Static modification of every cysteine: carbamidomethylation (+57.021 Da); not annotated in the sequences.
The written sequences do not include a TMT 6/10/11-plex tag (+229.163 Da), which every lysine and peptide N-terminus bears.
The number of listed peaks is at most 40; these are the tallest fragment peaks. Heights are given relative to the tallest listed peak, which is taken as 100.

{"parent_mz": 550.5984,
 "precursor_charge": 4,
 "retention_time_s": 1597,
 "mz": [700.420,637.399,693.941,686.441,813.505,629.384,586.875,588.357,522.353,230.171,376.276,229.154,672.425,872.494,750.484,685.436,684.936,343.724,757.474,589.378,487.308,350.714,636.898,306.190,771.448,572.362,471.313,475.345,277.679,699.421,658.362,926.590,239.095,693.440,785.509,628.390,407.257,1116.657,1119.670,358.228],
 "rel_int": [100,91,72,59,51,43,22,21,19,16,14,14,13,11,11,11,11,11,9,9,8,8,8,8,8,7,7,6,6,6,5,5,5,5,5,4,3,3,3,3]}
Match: AGLTGAILTEKPNVK
Probability correct: 99%
Modified residues: only the fixed ones; Intensity explained: 86%; Bond coverage: 12 of 14; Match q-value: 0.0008; Precursor neutral mass: 2198.364 Da; Order not fixed by the main ion series: A1-G2, P12-N13
Fragment matches: {"376.276": "y1", "475.345": "y2", "686.441": "y4", "343.724": "y4(2+)", "522.353": "y5(2+)", "586.875": "y6(2+)", "637.399": "y7(2+)", "693.941": "y8(2+)", "750.484": "y9(2+)", "358.228": "b2", "471.313": "b3", "572.362": "b4", "629.384": "b5", "700.420": "b6", "813.505": "b7", "926.590": "b8", "757.474": "b11(2+)", "628.390": "y7-H2O(2+)", "684.936": "y8-H2O(2+)", "672.425": "a6", "785.509": "a7", "487.308": "internal EK", "588.357": "internal TEK", "230.171": "intact tag", "685.436": "y8-H2O(2+) 13C"}

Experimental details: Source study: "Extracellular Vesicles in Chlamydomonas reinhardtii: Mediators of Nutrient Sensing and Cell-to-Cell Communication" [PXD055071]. The sample was taken from Chlamydomonas reinhardtii. Conditions of this sample: material: extracellular vesicles from culture medium. The proteins underwent trypsin digestion. Spectra were acquired by HCD fragmentation; the instrument was Orbitrap Fusion.